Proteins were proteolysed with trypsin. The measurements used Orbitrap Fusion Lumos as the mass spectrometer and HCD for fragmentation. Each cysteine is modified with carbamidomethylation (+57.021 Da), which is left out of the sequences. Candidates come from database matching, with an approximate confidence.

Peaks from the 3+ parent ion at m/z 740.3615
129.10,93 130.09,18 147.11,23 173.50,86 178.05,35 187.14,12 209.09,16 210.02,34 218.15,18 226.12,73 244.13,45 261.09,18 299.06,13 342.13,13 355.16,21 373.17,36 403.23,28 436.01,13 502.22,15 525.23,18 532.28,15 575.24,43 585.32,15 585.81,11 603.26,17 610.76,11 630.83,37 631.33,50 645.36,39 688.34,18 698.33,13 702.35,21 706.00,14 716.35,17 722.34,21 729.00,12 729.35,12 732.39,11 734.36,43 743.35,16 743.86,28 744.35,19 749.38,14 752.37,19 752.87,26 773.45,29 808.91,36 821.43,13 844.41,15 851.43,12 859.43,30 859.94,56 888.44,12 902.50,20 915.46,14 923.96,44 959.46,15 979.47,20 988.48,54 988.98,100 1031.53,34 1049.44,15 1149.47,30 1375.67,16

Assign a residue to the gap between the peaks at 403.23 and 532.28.
Gap: 129.05 | Match: glutamate (E) | Residue mass: 129.04

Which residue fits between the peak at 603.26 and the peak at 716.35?
The difference is 113.09, which corresponds to leucine or isoleucine (L/I), residue mass 113.08.

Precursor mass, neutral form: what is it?
2218.063 Da, where the mass equals 3 times (m/z − 1.00728).

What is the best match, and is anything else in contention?
DKEETIQDTQEEKLEGGAAK [99%]

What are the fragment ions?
{"y1": 147.11, "y2": 218.15, "y5": 403.23, "y6": 532.28, "y7": 645.36, "y8": 773.45, "y9": 902.50, "y10": 1031.53, "y12^2+": 630.83, "y13": 1375.67, "y13^2+": 688.34, "y14^2+": 752.37, "y15^2+": 808.91, "y16^2+": 859.43, "y17^2+": 923.96, "y18^2+": 988.48, "b2": 244.13, "b3": 373.17, "b4": 502.22, "b5": 603.26, "b6": 716.35, "b7": 844.41, "y1-H2O": 129.10, "y1-NH3": 130.09, "y14-H2O^2+": 743.35, "y14-NH3^2+": 743.86, "y17-NH3^2+": 915.46, "y18-H2O^2+": 979.47, "b2-H2O": 226.12, "b3-H2O": 355.16, "b6-H2O": 698.33, "precursor-H2O^3+": 734.36, "y12^2+ isotope": 631.33, "y14^2+ isotope": 752.87, "y16^2+ isotope": 859.94, "y18^2+ isotope": 988.98}